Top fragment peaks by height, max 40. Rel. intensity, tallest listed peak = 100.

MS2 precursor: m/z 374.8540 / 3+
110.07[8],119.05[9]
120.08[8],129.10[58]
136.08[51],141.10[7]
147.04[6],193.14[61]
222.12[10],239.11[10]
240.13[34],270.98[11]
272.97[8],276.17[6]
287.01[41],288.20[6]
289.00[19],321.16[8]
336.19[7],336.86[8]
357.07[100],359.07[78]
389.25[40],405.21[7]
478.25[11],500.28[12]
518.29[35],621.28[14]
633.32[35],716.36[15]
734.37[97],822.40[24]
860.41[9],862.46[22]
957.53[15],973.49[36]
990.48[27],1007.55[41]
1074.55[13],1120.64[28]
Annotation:
288.20 y2
389.25 y3
500.28 y4-H2O
518.29 y4
633.32 y5
716.36 y6-H2O
734.37 y6
862.46 y7
973.49 y8-H2O
Candidate peptides:
- MEKTDETRL (0.99)
Modified residues: none
Formula: C45H79N13O18S
Theoretical neutral mass: 1121.5387 Da
Explained intensity: 29%
Bond coverage: 6 of 8
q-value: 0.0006
Source protein: HMG box transcription factor BBX (BBX, Q8WY36)
Observed mass: 1121.540 Da
Order not shown by the fragments: M1-E2, R8-L9

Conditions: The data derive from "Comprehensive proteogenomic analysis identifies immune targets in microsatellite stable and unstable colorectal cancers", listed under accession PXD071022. Sample species: Homo sapiens. The spectra come from peptides that were not subjected to protease digestion. MS/MS acquired on Orbitrap Ascend.